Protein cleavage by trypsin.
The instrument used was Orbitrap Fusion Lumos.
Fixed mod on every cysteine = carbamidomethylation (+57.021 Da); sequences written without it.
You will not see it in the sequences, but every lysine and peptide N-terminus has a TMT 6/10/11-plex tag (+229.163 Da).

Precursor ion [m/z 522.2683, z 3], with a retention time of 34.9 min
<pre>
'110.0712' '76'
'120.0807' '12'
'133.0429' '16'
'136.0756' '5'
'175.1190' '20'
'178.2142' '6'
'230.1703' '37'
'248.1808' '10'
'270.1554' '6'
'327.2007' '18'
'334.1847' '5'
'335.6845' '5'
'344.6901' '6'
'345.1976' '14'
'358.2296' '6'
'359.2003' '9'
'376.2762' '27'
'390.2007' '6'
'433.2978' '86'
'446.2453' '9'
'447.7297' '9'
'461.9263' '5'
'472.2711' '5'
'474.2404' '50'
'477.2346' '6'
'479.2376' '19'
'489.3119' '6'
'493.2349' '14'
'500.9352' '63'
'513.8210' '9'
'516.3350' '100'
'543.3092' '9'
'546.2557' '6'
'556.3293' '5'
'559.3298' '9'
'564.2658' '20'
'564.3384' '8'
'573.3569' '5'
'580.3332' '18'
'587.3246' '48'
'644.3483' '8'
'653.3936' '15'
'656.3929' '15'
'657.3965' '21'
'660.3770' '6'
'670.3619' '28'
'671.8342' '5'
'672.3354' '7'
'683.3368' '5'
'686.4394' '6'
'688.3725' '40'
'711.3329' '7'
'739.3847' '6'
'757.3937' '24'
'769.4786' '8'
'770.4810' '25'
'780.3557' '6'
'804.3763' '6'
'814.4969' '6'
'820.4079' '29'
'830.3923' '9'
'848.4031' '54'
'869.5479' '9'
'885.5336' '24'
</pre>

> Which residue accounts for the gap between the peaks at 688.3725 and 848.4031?
The residue mass of cysteine (C) with carbamidomethylation is 160.0306, which matches the gap of 160.0306.

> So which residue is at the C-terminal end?
K, that is, lysine.

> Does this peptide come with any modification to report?
Yes, the peptide is modified: oxidation on M7.

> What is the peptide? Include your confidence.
{"DEITCHM(+15.99)GK": "high, 99%"}

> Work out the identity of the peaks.
110.0712	imm(H)
133.0429	imm(C(cam))
230.1703	whole tag
327.2007	y(4)-CH4SO++
345.1976	b(1)
359.2003	y(4)++
376.2762	y(1)
433.2978	y(2)
446.2453	a(2)
474.2404	b(2)
493.2349	b(6)++
500.9352	prec-CH4SO+++
516.3350	y(3)-CH4SO
559.3298	a(3)
580.3332	y(3)
587.3246	b(3)
653.3936	y(4)-CH4SO
660.3770	a(4)
670.3619	b(4)-H2O
688.3725	b(4)
820.4079	a(5)
830.3923	b(5)-H2O
848.4031	b(5)

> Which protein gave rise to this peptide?
Sushi domain-containing protein (CFH, A0ABI7ZF47), residues 918 to 926.